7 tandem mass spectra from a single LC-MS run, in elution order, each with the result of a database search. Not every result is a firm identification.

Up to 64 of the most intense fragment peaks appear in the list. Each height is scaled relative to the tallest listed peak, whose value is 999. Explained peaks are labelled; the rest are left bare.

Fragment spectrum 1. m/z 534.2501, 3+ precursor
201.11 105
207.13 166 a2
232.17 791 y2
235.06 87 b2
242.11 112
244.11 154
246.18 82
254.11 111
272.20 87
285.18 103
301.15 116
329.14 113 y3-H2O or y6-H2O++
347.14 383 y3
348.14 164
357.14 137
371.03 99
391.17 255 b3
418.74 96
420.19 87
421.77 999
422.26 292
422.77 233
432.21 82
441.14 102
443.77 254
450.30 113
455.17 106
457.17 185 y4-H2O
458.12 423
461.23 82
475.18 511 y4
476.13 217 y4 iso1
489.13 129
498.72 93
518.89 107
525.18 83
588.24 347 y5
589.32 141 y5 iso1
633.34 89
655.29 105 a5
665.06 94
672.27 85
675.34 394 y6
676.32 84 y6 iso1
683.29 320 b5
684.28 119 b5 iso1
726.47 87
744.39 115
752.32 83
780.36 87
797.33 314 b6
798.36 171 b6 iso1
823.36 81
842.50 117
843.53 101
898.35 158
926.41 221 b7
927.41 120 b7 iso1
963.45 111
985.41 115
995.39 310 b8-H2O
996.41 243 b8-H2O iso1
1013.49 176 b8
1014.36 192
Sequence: SFRYENESLQN(+0.98)GR
Confidence: 99%
Monoisotopic mass: 1599.7277 Da
Bonds covered: 9 of 12
Stretches of unproven order: S1-F2, Y4-E5, G12-R13

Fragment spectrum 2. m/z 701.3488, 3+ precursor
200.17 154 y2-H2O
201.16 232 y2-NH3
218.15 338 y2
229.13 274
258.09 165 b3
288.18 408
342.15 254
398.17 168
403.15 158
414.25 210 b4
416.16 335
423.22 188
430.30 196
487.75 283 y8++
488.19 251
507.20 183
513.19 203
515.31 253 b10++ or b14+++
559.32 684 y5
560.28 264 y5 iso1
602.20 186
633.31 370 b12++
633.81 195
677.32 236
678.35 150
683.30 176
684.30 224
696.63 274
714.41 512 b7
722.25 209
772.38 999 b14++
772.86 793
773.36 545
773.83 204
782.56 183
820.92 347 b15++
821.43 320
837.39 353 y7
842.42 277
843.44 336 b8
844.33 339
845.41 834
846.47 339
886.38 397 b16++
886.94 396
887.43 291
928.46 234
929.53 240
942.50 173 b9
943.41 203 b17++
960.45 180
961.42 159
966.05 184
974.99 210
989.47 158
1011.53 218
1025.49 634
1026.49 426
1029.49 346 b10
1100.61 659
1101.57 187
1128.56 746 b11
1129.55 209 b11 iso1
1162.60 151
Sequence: TGVRQGDEVSVHYDPMIAK
Confidence: 99%
Monoisotopic mass: 2101.0262 Da
Bonds covered: 12 of 18
Stretches of unproven order: T1-V3, Q5-D7, Y13-D14, A18-K19

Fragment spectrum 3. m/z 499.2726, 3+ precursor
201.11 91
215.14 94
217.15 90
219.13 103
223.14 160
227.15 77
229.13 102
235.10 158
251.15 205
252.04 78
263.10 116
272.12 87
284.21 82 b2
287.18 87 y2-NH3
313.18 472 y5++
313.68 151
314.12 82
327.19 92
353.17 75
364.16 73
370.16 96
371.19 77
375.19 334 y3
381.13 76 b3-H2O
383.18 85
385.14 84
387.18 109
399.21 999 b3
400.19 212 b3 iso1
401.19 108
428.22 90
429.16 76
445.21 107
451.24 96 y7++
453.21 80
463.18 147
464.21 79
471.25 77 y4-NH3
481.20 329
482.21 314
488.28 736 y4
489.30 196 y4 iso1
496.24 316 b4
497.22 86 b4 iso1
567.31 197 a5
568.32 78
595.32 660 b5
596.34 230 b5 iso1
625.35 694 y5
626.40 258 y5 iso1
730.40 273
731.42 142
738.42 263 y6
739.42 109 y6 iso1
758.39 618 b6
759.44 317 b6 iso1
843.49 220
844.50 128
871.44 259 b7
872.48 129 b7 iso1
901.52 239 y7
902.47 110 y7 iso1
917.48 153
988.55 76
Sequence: (+27.99)-RVDPVYIHLAER
Confidence: 65%

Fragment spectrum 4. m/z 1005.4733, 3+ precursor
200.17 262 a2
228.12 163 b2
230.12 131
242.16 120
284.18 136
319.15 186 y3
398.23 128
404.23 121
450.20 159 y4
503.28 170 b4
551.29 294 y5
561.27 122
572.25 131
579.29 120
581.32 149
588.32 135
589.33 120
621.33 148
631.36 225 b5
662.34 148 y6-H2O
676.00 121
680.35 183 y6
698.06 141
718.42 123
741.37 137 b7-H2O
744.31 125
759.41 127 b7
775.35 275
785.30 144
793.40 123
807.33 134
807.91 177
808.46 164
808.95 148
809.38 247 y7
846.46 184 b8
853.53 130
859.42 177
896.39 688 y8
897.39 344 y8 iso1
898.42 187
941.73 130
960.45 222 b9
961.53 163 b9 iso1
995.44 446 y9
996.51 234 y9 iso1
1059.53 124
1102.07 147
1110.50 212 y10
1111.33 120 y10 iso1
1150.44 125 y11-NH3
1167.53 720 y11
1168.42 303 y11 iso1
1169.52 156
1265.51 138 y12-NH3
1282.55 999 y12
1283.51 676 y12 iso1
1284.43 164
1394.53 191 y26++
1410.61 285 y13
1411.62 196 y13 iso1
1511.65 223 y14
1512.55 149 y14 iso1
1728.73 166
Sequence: NLKFQGASNLTLSETQN(+0.98)GDVSEETMGSR
Confidence: 95%
Monoisotopic mass: 3013.3935 Da
Bonds covered: 18 of 27
Stretches of unproven order: N1-L2, K3-F4, G6-A7, L10-E14, G26-R28

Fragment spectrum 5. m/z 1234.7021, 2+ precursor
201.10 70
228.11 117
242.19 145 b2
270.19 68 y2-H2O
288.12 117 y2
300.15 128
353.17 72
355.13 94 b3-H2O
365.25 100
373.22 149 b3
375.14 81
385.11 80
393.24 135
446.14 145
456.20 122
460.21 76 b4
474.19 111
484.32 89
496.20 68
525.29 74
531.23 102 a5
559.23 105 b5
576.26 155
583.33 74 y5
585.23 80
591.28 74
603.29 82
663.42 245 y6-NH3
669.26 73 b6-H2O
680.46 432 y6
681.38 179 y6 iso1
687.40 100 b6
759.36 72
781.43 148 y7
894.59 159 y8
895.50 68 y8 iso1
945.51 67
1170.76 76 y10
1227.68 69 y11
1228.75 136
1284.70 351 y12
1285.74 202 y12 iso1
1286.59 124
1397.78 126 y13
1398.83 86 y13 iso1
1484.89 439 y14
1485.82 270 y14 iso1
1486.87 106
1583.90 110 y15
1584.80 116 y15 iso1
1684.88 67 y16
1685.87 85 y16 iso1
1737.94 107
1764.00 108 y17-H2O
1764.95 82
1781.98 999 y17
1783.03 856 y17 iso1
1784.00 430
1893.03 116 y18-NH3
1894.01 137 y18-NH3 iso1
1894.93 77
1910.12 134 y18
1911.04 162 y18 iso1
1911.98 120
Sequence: LKMSVQPTVSLGGFEITPPVVLR
Confidence: 99%
Monoisotopic mass: 2467.3873 Da
Bonds covered: 17 of 22
Stretches of unproven order: L1-K2, F14-E15, P19-V21, L22-R23

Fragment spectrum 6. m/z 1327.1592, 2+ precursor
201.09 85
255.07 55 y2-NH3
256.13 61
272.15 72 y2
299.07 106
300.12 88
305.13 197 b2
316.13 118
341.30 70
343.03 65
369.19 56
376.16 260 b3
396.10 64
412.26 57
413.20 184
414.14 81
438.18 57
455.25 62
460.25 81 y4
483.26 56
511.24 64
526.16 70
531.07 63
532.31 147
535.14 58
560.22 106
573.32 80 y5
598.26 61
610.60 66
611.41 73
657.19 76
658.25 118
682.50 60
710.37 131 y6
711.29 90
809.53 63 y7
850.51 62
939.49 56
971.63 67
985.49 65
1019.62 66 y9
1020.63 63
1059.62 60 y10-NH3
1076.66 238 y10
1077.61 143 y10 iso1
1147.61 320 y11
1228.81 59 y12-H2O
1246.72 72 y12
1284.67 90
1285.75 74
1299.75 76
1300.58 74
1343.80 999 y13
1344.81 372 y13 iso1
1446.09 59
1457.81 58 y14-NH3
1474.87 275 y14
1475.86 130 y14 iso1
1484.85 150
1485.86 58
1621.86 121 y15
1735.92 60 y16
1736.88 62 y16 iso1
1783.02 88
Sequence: (+27.99)-IYAEDPSNNFMPVAGPLVHLSTPR
Confidence: 85%
Monoisotopic mass: 2652.3006 Da
Bonds covered: 15 of 23
Stretches of unproven order: I1-Y2, E4-N8, P16-L17, S21-T22, P23-R24

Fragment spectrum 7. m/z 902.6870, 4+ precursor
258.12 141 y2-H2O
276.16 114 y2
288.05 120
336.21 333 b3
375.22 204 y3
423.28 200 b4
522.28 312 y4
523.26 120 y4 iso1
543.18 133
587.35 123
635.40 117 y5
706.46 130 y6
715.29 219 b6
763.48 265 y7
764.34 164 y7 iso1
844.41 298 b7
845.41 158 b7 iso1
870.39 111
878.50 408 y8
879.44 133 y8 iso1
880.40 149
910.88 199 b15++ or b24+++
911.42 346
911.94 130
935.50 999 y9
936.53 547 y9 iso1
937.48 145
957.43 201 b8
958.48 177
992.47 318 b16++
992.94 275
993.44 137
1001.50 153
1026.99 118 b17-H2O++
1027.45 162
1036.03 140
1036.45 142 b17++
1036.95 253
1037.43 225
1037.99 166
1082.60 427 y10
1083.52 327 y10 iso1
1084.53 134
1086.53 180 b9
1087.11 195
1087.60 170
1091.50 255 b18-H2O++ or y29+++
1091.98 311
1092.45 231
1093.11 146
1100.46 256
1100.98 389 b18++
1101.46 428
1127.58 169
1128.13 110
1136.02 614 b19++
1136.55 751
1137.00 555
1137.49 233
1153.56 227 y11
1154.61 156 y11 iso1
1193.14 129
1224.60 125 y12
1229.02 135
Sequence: VVHSYEELEENYTRAYSEALAAFGN(+0.98)GALFVEK
Confidence: 95%
Monoisotopic mass: 3606.7155 Da
Bonds covered: 21 of 31
Stretches of unproven order: V1-H3, Y5-E6, E10-Y16, E31-K32

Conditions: Material from Homo sapiens was analysed. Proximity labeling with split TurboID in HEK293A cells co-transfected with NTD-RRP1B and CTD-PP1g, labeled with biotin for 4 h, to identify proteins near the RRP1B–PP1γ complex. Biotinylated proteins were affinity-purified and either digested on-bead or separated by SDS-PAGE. Streptavidin-agarose affinity purification of biotinylated proteins from one 15 cm dish; on-bead tryptic digestion; LC-MS/MS on LTQ Orbitrap with 45 or 60 min gradients; MaxQuant analysis. The sample: strain: HEK293A; material: cells; genotype: co-transfected NTD-RRP1B and CTD-PP1g split TurboID; treatment: biotin labeling; time: 4 h biotin labeling; extract: streptavidin affinity purification, on-bead digestion. Digestion: trypsin. Acquisition details: instrument LTQ Orbitrap, fragmentation HCD. Low-resolution MS/MS; allow 0.5 m/z on fragment masses.